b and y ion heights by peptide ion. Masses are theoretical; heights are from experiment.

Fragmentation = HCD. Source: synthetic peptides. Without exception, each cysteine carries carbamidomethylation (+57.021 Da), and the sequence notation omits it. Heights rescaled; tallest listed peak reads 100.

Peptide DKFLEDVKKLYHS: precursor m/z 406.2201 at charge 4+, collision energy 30
{106.050, 22} "y1"
{243.109, 45} "y2"
{244.129, 49} "b2"
{292.176, 84} "y7^3"
{330.519, 9} "y8^3"
{388.227, 56} "y6^2"
{391.198, 100} "b3"
{406.172, 23} "y3"
{406.236, 36} "b10^3"
{437.761, 55} "y7^2"
{460.250, 6} "y11^3"
{460.590, 3} "b11^3"
{495.274, 57} "y8^2"
{502.949, 3} "y12^3"
{504.282, 39} "b4"
{506.277, 8} "b12^3"
{519.256, 30} "y4"
{559.796, 48} "y9^2"
{616.338, 24} "y10^2"
{633.324, 8} "b5"
{647.351, 46} "y5"
{748.351, 9} "b6"
{775.446, 24} "y6"
{874.515, 4} "y7"

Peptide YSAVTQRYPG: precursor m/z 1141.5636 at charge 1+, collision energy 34
{173.092, 18} "y2"
{251.103, 6} "b2"
{322.140, 32} "b3"
{336.155, 16} "y3"
{421.208, 20} "b4"
{492.257, 19} "y4"
{522.256, 10} "b5"
{620.315, 12} "y5"
{650.314, 7} "b6"
{721.363, 9} "y6"
{806.416, 100} "b7"
{969.479, 25} "b8"

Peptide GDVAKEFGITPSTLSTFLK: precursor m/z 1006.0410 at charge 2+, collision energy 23
{343.161, 33} "b4"
{600.299, 67} "b6"
{747.367, 67} "b7"
{834.964, 33} "y15^2"
{917.473, 100} "b9"
{920.017, 67} "y17^2"
{993.562, 100} "y9"
{1018.520, 67} "b10"
{1094.609, 100} "y10"
{1264.715, 100} "y12"
{1411.783, 67} "y13"
{1540.826, 67} "y14"

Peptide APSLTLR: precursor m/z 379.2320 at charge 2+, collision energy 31
{169.097, 10} "b2"
{175.119, 13} "y1"
{256.129, 2} "b3"
{288.203, 3} "y2"
{343.713, 30} "y6^2"
{389.251, 18} "y3"
{502.335, 25} "y4"
{589.367, 100} "y5"
{686.420, 12} "y6"

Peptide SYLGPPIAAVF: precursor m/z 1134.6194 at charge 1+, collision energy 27
{251.103, 2} "b2"
{364.187, 2} "b3"
{421.208, 3} "b4"
{518.261, 7} "b5"
{615.314, 6} "b6"
{617.366, 5} "y6"
{714.419, 100} "y7"
{728.398, 25} "b7"
{771.440, 23} "y8"
{799.435, 31} "b8"
{870.472, 32} "b9"
{884.524, 7} "y9"
{969.540, 29} "b10"

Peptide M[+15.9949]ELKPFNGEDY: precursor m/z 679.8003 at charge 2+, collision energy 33
{182.081, 94} "y1"
{277.085, 88} "b2"
{297.108, 96} "y2"
{308.162, 5} "b5^2"
{381.696, 2} "b6^2"
{390.169, 100} "b3"
{467.229, 5} "b8^2"
{518.264, 10} "b4"
{531.750, 3} "b9^2"
{589.263, 2} "b10^2"
{597.215, 5} "y5"
{762.385, 13} "b6"
{841.336, 33} "y7"
{876.428, 12} "b7"
{933.450, 13} "b8"
{969.431, 26} "y8"
{1062.492, 17} "b9"
{1082.515, 14} "y9"
{1177.519, 16} "b10"
{1211.558, 4} "y10"

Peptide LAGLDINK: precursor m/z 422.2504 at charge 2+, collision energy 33
{147.113, 49} "y1"
{185.128, 58} "b2"
{242.150, 23} "b3"
{261.156, 89} "y2"
{374.240, 35} "y3"
{470.261, 10} "b5"
{489.267, 33} "y4"
{602.351, 10} "y5"
{659.372, 100} "y6"
{730.409, 85} "y7"

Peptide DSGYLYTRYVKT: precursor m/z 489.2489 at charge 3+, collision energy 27
{120.066, 9} "y1"
{203.066, 33} "b2"
{248.160, 18} "y2"
{260.088, 4} "b3"
{333.700, 2} "y5^2"
{347.229, 2} "y3"
{384.224, 5} "y6^2"
{423.151, 3} "b4"
{465.756, 40} "y7^2"
{510.292, 2} "y4"
{522.298, 66} "y8^2"
{603.830, 28} "y9^2"
{632.340, 100} "y10^2"
{666.393, 3} "y5"
{675.856, 9} "y11^2"
{767.441, 10} "y6"
{930.504, 15} "y7"
{1043.588, 6} "y8"

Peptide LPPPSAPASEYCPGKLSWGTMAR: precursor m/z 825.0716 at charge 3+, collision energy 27
{175.119, 5} "y1"
{211.144, 27} "b2"
{308.197, 4} "b3"
{525.282, 3} "y9^2"
{535.266, 4} "y5"
{602.319, 9} "y11^2"
{682.334, 3} "y12^2"
{721.345, 4} "y6"
{763.866, 4} "y13^2"
{776.877, 3} "b15^2"
{808.377, 10} "y7"
{921.461, 8} "y8"
{947.483, 3} "b10"
{955.948, 14} "y17^2"
{991.467, 6} "y18^2"
{1034.983, 4} "y19^2"
{1049.556, 3} "y9"
{1083.509, 31} "y20^2"
{1132.035, 100} "y21^2"
{1180.562, 3} "y22^2"
{1203.630, 12} "y11"
{1363.661, 3} "y12"

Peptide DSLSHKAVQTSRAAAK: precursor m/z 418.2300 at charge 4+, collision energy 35
{147.113, 45} "y1"
{203.066, 29} "b2"
{218.150, 15} "y2"
{289.187, 2} "y3"
{352.706, 12} "y7^2"
{360.224, 4} "y4"
{416.735, 28} "y8^2"
{423.246, 59} "y12^3"
{452.257, 100} "y13^3"
{466.270, 25} "y9^2"
{489.951, 38} "y14^3"
{501.788, 57} "y10^2"
{518.962, 17} "y15^3"
{565.836, 76} "y11^2"
{603.357, 15} "y6"
{634.365, 16} "y12^2"
{668.336, 4} "b6"
{677.881, 24} "y13^2"
{704.405, 34} "y7"
{832.464, 22} "y8"
{931.532, 12} "y9"
{1002.569, 17} "y10"